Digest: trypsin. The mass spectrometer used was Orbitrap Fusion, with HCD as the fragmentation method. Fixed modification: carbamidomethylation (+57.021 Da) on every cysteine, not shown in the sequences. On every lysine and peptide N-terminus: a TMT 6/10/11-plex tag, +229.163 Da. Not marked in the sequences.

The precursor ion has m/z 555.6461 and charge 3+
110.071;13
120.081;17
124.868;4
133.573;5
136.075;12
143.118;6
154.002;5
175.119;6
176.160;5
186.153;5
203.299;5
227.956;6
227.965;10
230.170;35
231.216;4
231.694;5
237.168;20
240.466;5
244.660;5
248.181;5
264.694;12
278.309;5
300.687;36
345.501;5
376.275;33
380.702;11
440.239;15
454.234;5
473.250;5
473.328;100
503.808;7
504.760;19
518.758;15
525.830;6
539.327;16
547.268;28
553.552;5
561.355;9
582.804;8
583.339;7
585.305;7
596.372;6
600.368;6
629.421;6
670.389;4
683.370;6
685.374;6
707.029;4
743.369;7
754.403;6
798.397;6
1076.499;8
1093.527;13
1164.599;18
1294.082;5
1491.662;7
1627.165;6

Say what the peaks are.
120.081,F immonium
230.170,cleaved tag
237.168,y2(2+)
300.687,b3(2+)
376.275,y1
380.702,b4(2+)
454.234,b5(2+)
473.328,y2
518.758,b6(2+)
547.268,b7(2+)
583.339,b3-NH3
600.368,b3
629.421,y4
743.369,b4-NH3
1076.499,b7-NH3
1093.527,b7

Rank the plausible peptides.
RVDCFEGVPK
How sure: 0.99

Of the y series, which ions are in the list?
y1, y2 and y4.

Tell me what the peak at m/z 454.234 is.
m/z 454.234 is assigned as b5(2+), that is, the first 5 residues (RVDCF), charge 2+.

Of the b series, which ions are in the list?
b3, b4, b5, b6 and b7.

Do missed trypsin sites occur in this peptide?
1, C-terminal to R1.